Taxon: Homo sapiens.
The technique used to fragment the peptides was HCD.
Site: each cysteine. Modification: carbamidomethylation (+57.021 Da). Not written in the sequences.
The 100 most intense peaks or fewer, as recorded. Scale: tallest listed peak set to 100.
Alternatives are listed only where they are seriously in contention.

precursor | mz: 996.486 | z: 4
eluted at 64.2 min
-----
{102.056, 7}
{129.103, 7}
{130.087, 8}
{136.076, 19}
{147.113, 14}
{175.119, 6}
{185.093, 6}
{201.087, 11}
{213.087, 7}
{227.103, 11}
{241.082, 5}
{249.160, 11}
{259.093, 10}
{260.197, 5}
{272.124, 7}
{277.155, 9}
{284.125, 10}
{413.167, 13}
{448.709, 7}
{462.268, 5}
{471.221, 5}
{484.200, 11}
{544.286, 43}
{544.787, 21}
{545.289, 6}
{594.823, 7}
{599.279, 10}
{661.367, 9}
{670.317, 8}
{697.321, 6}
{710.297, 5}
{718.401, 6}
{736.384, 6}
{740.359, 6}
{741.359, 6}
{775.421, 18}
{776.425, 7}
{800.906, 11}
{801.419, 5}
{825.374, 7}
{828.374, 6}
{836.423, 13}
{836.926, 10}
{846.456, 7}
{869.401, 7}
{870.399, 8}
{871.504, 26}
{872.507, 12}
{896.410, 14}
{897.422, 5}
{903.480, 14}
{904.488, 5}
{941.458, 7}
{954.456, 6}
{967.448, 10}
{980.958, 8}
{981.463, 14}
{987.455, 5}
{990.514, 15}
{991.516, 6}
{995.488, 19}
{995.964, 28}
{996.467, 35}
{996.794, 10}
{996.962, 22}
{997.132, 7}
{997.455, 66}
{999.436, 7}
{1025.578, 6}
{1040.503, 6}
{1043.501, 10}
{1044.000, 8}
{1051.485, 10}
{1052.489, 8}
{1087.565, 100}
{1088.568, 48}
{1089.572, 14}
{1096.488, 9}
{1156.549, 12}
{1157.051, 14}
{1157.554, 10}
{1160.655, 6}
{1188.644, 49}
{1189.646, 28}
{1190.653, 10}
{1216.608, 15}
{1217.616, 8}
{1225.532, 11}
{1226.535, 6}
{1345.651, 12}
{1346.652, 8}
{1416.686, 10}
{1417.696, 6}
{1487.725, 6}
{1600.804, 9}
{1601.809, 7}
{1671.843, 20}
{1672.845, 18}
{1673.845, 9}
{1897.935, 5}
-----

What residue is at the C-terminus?
Lysine, i.e. K.

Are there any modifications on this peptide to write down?
No modification to report.

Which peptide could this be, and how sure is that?
YIVERPLPGYPDAEAPEPSSAGAQAAEEPSGAGSEELIK 99%

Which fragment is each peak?
1087.565,y11
1188.644,b10
1088.568,y11 iso1
544.286,y11^2
1189.646,b10 iso1
871.504,b7
544.787,y11^2 iso1
1671.843,b15
136.076,immonium Y
775.421,y7
1672.845,b15 iso1
1216.608,y12
990.514,y10
1157.051,y24^2 iso1
1089.572,y11 iso2
147.113,y1
903.480,y9
836.423,b15^2
413.167,int(PDAE)
1345.651,y13
1156.549,y24^2
872.507,b7 iso1
249.160,a2
201.087,int(AE)
227.103,int(PE)
800.906,b14^2
836.926,b15^2 iso1
259.093,int(EE)
1157.554,y24^2 iso2
1416.686,y14
1043.501,y22^2
284.125,int(PDA)
1190.653,b10 iso2
661.367,b5
1600.804,b14
277.155,b2
1673.845,b15 iso2
1044.000,y22^2 iso1
1346.652,y13 iso1
1217.616,y12 iso1
130.087,y1-17
213.087,int(PD)
1601.809,b14 iso1
129.103,y1-18
594.823,b10^2
102.056,immonium E
272.124,int(AEA)
846.456,y8
776.425,y7 iso1
991.516,y10 iso1
1417.696,y14 iso1
736.384,b13^2
1025.578,b9
185.093,int(PS)
1160.655,a10
545.289,y11^2 iso2
718.401,y6
1487.725,y15
260.197,y2
241.082,int(EE-18)
904.488,y9 iso1
1897.935,b17
471.221,int(PSSAGA)